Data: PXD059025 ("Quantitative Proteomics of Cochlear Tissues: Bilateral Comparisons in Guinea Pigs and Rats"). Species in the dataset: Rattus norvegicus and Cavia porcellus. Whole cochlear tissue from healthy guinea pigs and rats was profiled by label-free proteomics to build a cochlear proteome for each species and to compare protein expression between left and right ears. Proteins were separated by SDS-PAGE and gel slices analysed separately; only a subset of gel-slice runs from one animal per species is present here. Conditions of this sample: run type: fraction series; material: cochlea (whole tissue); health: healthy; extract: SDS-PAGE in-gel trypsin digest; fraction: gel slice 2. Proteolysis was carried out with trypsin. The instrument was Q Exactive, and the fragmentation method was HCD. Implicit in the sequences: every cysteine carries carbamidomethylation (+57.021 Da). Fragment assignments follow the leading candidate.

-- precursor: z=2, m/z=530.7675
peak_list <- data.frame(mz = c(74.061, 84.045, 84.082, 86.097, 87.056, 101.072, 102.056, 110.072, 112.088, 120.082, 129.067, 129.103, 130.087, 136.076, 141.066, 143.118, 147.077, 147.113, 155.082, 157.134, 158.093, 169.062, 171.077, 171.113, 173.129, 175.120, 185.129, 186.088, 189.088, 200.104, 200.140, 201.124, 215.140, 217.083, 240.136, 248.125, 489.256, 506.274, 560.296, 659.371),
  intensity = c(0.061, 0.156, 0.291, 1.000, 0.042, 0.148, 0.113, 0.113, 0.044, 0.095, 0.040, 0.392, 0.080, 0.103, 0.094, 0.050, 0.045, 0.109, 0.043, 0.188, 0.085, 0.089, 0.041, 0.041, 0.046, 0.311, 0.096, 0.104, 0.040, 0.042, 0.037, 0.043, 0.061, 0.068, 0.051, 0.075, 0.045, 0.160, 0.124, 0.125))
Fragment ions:
mz,ion
175.120,y1
489.256,y3
560.296,y4
659.371,y5
186.088,b2
169.062,b2-NH3
158.093,a2
84.045,Imm-E-H2O
87.056,Imm-N
101.072,Imm-Q
102.056,Imm-E
112.088,Imm-R-NH3
Ranked matches:
  ANSEVAQWR (high)
Mods: none | Precursor mass error: +10.1 ppm | Share of listed intensity explained: 28% | Cleavages seen: 5 of 8 | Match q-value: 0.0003